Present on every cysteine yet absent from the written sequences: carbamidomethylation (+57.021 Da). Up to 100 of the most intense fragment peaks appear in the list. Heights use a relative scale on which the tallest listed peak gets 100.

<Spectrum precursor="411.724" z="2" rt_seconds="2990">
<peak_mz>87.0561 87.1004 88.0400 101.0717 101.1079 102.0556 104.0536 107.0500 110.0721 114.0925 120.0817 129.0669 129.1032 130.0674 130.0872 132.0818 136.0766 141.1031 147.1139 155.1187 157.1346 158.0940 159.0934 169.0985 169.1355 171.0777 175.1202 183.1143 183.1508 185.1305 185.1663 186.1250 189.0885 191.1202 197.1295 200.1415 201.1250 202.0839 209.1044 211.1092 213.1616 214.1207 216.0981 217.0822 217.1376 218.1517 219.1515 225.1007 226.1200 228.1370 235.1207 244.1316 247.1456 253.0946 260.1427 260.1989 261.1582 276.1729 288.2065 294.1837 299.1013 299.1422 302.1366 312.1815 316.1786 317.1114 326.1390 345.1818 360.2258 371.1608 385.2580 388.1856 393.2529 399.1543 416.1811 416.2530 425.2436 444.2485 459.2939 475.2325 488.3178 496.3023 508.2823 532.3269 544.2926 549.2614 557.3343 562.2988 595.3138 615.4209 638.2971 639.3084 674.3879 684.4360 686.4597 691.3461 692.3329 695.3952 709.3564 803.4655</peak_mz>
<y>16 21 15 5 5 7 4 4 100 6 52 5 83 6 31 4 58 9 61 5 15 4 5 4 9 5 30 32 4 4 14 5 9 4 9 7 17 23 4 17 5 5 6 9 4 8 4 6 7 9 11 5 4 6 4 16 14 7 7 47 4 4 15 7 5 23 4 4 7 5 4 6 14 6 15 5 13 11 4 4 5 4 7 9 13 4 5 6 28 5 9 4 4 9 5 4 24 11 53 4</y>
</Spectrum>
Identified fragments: 87.0561 immonium N | 88.0400 immonium D | 101.1079 immonium K | 120.0817 immonium F | 129.1032 y1-H2O | 130.0872 y1-NH3 | 147.1139 y1 | 200.1415 a2 | 211.1092 b2-NH3 | 228.1370 b2 | 276.1729 y2-H2O | 294.1837 y2 | 299.1013 int. NSD-H2O | 302.1366 int. SDV | 317.1114 int. NSD | 393.2529 y3 | 416.1811 int. NSDV | 508.2823 y4 | 595.3138 y5 | 691.3461 y6-H2O | 692.3329 y6-NH3 | 709.3564 y6
Top candidate: INSDVFK [0.99]
Mods: none; Molecular formula: C37H59N9O12; Calculated mass: 821.4283 Da; Intensity explained: 42%; Backbone bonds with an ion: 6 of 6; Source protein: Glucose-6-phosphate isomerase (778462, Q2F5I6); Protein's organism: Bombyx mori; Precursor neutral mass: 821.433 Da; Order not shown by the fragments: none
Likely interfering peptide: KSEVITNVVNK, 3+, precursor 410.91. Ions: 261.1582 y2 | 345.1818 b3 | 360.2258 y3 | 444.2485 b4 | 459.2939 y4 | 557.3343 b5 | 674.3879 y6

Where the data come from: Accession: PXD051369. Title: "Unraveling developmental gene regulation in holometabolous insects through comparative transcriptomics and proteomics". The sample was obtained from Bombyx mori. Cryo-milled whole animals lysed in LDS/DTT, short NuPAGE gel run, in-gel trypsin digestion, C18 StageTips; 50 cm C18 nanoLC, Orbitrap Exploris 480, positive mode, top-20 DDA; MaxQuant LFQ. Sample conditions: material: whole animal; time: egg, freshly laid (white); stage: egg. Digestion: trypsin. The instrument was Orbitrap Exploris 480, and the fragmentation method was HCD.